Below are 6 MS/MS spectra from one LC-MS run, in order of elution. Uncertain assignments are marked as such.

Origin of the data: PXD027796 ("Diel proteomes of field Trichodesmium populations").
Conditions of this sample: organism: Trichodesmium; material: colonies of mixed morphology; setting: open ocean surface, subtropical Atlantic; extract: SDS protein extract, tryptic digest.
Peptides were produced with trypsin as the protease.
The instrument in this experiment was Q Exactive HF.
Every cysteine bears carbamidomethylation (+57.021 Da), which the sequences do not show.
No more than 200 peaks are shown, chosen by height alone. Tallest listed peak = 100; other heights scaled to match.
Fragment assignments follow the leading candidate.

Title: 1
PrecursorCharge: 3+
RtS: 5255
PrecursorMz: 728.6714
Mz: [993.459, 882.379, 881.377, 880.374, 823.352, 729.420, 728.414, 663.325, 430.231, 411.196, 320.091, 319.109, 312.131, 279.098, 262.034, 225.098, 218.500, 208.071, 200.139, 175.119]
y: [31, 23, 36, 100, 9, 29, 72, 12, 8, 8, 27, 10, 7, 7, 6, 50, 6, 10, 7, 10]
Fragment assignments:
175.119: y1
663.325: y5
823.352: y6
880.374: y7
993.459: y8
225.098: b2
312.131: b3
411.196: b4
279.098: int(YD)
319.109: int(GCT)
881.377: y7 iso1
882.379: y7 iso2
Peptide: SHSVKIYDTCIGCTQCVR
How sure: fairly high
Formula: C89H146N28O30S3; Measured neutral mass: 2182.992 Da; Stretches of unproven order: S1-H2, K5-C10, T14-V17

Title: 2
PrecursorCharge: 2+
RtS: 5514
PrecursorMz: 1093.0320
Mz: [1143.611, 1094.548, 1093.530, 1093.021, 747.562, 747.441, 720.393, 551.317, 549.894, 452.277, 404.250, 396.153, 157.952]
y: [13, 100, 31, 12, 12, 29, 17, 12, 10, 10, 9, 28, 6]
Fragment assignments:
404.250: y3
551.317: y4
747.441: y6
1143.611: y10
396.153: b3-H2O
Peptide: YSYLNNTGEAHSTPVFKEK
How sure: low
Measured neutral mass: 2184.049 Da

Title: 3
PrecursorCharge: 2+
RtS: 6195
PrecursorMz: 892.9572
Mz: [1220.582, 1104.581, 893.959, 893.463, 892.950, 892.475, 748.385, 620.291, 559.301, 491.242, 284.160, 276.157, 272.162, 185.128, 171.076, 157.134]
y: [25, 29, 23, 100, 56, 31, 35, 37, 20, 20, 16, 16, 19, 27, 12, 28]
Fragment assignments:
276.157: y2
491.242: y4
620.291: y5
748.385: y6
1104.581: y9
185.128: b2
272.162: b3
157.134: a2
Peptide: IASFFDDKIKENTEK
How sure: high
Formula: C80H125N19O27; Measured neutral mass: 1783.900 Da; Stretches of unproven order: I1-A2, F4-D6, D7-I9, N12-T13, E14-K15

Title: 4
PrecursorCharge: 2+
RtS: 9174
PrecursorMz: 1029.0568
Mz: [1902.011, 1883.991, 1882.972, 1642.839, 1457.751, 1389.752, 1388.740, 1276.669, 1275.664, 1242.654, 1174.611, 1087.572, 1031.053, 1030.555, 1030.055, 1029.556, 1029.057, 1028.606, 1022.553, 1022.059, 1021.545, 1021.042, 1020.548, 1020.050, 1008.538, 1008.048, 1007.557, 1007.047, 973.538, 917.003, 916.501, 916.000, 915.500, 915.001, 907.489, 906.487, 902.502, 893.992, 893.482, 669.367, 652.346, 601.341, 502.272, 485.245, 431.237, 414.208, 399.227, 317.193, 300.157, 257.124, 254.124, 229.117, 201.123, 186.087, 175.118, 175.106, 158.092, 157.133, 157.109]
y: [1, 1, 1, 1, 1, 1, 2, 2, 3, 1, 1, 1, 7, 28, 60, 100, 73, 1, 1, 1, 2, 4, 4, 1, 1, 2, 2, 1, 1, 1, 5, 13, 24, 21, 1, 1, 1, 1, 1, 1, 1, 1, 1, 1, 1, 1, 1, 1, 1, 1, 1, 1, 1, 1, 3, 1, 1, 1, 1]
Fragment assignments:
175.118: y1
317.193: y3
431.237: y4
502.272: y5
601.341: y6
902.502: y9
973.538: y10
1087.572: y11
1174.611: y12
1275.664: y13
1388.740: y14
915.001: y18++
229.117: b2
300.157: b3
399.227: b4
669.367: b6
1242.654: b12
906.487: b18++
1882.972: b19
157.109: y1-H2O
158.092: y1-NH3
414.208: y4-NH3
485.245: y5-NH3
652.346: b6-NH3
201.123: a2
1020.050: parent-H2O++
1020.548: parent-NH3++
1029.057: parent++
186.087: int(NA)
257.124: int(ANA)
915.500: y18++ iso1
916.000: y18++ iso2
916.501: y18++ iso3
1021.042: parent-NH3++ iso1
1021.545: parent-NH3++ iso2
1029.556: parent++ iso1
1030.055: parent++ iso2
1030.555: parent++ iso3
1276.669: y13 iso1
1389.752: y14 iso1
1883.991: b19 iso1
Peptide: LDAVNRITSNASTIVANAAR
How sure: high
Formula: C85H149N29O30; Measured neutral mass: 2056.099 Da; Stretches of unproven order: L1-D2, N5-R6, T13-I14

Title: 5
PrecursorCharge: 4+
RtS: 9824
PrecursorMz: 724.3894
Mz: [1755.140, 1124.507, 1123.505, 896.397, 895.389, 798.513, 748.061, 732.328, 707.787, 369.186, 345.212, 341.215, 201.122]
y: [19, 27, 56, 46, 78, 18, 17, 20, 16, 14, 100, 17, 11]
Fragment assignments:
345.212: y3
798.513: y7
369.186: b3
732.328: b6
895.389: b7
1123.505: b9
341.215: int(VIQ)
896.397: b7 iso1
1124.507: b9 iso1
Peptide: RPDFESYIDPQKVHADVVIQVLPTK
How sure: fairly high
Formula: C132H208N34O39; Measured neutral mass: 2893.528 Da; Stretches of unproven order: R1-D3, F4-S6, I8-D9, P10-V18, I19-L22, P23-K25

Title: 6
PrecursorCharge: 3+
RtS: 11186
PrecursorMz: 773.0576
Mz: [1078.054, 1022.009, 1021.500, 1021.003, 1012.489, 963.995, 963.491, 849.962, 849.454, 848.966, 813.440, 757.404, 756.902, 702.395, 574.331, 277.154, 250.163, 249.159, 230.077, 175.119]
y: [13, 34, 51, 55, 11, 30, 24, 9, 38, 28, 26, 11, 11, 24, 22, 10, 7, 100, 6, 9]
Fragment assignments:
175.119: y1
574.331: y5
702.395: y6
849.454: y7
756.902: y13++
813.440: y14++
848.966: y15++
963.491: y17++
1021.003: y18++
277.154: b2
1012.489: y18-NH3++
249.159: a2
230.077: int(DN)
250.163: a2 iso1
757.404: y13++ iso1
963.995: y17++ iso1
1021.500: y18++ iso1
1022.009: y18++ iso2
Peptide: YLDNDALGRLSSYFQTGQLR
How sure: fairly high
Formula: C102H157N29O33; Measured neutral mass: 2316.151 Da; Stretches of unproven order: Y1-L2, N4-D5, G8-Y13, T16-L19